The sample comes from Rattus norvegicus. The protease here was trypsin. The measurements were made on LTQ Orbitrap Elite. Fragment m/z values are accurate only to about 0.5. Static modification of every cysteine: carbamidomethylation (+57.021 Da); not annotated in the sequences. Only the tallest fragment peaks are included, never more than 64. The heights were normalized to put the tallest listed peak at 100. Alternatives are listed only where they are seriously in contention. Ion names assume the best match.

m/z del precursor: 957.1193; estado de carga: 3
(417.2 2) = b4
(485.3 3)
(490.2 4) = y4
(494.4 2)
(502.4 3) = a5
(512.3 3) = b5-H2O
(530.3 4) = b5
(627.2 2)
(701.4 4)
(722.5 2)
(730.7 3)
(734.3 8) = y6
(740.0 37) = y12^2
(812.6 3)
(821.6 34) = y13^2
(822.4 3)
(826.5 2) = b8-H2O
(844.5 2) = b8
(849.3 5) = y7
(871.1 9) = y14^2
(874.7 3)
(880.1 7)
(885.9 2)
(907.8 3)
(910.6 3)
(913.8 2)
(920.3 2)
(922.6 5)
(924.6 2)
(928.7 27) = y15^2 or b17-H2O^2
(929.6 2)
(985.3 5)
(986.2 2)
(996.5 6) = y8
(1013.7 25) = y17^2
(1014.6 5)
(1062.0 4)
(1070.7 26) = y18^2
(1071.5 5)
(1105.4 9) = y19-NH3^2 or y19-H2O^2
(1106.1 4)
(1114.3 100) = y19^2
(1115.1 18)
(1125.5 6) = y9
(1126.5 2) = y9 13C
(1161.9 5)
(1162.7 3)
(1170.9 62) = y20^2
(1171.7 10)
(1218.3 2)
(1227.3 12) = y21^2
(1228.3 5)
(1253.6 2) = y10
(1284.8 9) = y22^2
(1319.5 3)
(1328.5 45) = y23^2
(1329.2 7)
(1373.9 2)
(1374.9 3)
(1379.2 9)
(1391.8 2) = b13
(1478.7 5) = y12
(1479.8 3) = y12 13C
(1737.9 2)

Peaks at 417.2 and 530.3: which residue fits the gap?
The match is leucine or isoleucine (L/I): gap 113.1, residue mass 113.1.

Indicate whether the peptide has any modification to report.
No, none to report.

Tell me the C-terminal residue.
That is arginine (R).

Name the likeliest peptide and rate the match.
ITSDLLSNGIDVYPQKEFDEDAEDR
Estimated confidence: confident

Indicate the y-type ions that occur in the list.
y4, y6, y7, y8, y9, y10, y12, y13, y14, y17, y18, y19, y20, y21, y22 and y23.

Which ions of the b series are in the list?
b4, b5, b8 and b13.

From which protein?
Septin-9 (Sept9, B2GVB4), residues 426 to 450 (shared; other genes: 1).

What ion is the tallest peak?
m/z 1114.3 is assigned as y19^2, that is, the last 19 residues (SNGIDVYPQKEFDEDAEDR), charge 2+.